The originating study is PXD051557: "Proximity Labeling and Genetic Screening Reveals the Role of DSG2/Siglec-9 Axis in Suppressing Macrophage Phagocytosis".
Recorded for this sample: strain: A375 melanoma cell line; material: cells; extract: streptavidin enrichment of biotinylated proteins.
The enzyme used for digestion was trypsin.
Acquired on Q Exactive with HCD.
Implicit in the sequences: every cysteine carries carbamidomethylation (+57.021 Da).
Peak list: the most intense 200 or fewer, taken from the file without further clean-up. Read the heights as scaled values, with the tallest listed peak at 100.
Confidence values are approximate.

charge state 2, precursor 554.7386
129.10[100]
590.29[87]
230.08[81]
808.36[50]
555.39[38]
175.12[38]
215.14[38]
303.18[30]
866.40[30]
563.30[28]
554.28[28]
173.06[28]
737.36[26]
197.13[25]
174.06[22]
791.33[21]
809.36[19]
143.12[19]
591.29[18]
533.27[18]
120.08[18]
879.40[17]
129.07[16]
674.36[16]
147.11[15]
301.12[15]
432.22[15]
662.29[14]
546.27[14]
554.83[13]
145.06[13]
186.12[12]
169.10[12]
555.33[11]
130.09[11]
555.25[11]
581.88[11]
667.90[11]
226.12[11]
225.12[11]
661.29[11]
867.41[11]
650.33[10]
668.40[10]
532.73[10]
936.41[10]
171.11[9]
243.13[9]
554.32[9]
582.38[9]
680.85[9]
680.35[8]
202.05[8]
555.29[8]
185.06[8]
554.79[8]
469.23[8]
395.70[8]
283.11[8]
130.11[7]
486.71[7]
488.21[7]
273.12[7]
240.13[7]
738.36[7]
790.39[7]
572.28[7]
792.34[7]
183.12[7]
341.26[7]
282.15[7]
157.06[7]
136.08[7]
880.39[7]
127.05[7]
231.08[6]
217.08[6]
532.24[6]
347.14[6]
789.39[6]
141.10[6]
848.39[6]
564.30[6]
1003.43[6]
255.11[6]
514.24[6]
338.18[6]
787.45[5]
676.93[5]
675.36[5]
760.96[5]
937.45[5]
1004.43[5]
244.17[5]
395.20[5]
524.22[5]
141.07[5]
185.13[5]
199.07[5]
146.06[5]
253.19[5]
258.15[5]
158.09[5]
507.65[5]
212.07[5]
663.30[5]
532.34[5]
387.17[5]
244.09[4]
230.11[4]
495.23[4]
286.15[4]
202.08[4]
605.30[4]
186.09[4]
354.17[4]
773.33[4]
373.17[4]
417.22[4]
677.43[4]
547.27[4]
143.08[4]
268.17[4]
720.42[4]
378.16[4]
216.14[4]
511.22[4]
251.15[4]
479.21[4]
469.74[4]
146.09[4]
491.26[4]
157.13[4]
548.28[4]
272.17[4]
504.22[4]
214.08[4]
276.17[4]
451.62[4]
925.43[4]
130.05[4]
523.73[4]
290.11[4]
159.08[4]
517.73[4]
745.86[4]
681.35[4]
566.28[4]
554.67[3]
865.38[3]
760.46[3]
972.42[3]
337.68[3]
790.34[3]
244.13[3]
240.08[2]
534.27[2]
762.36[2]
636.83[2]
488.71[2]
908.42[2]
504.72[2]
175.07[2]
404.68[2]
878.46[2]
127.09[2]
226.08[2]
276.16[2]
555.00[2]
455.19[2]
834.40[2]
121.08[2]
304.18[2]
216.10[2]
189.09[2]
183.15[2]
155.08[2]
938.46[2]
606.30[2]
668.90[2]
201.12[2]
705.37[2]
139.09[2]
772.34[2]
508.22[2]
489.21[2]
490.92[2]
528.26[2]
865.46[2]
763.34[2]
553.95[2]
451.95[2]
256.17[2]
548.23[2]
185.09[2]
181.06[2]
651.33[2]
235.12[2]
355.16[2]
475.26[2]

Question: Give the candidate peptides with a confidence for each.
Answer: DGGAW(+31.99)GTEQR
Chance of being right: 90%

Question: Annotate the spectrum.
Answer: 590.29 [y5]; 230.08 [b3]; 808.36 [y6]; 175.12 [y1]; 303.18 [y2]; 173.06 [b2]; 791.33 [y6-NH3]; 809.36 [y6 M+1]; 591.29 [y5 M+1]; 533.27 [y4]; 879.40 [y7]; 301.12 [b4]; 432.22 [y3]; 145.06 [a2]; 936.41 [y8]; 283.11 [b4-H2O]; 273.12 [a4]; 572.28 [y5-H2O]; 792.34 [y6-NH3 M+1]; 880.39 [y7 M+1]; 231.08 [b3 M+1]; 347.14 [internal GAW(+31.99)]; 158.09 [y1-NH3]; 212.07 [b3-H2O]; 286.15 [y2-NH3]; 202.08 [a3]; 186.09 [internal GGA]; 534.27 [y4 M+1]; 404.68 [y6++]; 304.18 [y2 M+1]

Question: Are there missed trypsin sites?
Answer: Count: 0.

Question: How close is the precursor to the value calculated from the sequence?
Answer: By calculation the m/z is 554.7363, which means an error of +4.1 ppm.